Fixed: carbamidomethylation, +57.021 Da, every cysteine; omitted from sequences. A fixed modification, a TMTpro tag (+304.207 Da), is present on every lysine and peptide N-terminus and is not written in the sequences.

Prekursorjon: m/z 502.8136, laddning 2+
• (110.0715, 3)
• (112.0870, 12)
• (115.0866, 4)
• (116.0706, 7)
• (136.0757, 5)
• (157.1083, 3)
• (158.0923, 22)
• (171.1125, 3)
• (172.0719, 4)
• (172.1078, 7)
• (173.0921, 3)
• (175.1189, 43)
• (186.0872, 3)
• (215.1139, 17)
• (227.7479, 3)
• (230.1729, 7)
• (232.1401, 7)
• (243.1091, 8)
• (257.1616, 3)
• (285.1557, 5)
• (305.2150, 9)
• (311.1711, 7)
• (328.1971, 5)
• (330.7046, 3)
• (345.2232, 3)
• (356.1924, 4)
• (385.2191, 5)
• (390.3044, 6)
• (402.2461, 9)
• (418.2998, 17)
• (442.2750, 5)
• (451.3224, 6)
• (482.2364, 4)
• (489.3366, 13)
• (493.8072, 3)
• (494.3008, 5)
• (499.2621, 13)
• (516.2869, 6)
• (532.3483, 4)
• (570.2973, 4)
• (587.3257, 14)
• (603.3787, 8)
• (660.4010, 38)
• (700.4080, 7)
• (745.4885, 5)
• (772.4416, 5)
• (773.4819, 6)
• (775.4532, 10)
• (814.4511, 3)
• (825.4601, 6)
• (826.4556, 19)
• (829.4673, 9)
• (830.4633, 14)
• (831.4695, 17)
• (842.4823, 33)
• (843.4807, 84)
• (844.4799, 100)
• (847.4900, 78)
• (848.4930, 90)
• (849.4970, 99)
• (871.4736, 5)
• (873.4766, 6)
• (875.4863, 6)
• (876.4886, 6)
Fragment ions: 112.0870 Imm-R-NH3 | 157.1083 y1-H2O | 158.0923 y1-NH3 | 175.1189 y1 | 215.1139 y2-NH3 | 232.1401 y2 | 243.1091 int(ANG) | 285.1557 int(NGL) | 305.2150 tag ion | 328.1971 y3-NH3 | 345.2232 y3 | 356.1924 int(ANGL) | 385.2191 y4-NH3 | 390.3044 a1 | 402.2461 y4 | 418.2998 b1 | 489.3366 b2 | 493.8072 prec-H2O(2+) | 494.3008 prec-NH3(2+) | 499.2621 y5-NH3 | 516.2869 y5 | 570.2973 y6-NH3 | 587.3257 y6 | 603.3787 b3 | 660.4010 b4 | 745.4885 a5 | 773.4819 b5
Suggested sequence: LANGLGR [very high, 99%]
Calculated monoisotopic mass: 1003.6099 Da; Backbone bonds with an ion: 6 of 6; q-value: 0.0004; Protein match: Interferon regulatory factor 2-binding protein 1 (IRF2BP1, Q8IU81); Position in protein: 136-142; Organism: Homo sapiens

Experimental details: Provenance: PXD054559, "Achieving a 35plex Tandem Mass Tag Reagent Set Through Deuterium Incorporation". Taxonomy: Homo sapiens. Digestion enzyme: trypsin. Method used for fragmentation: HCD.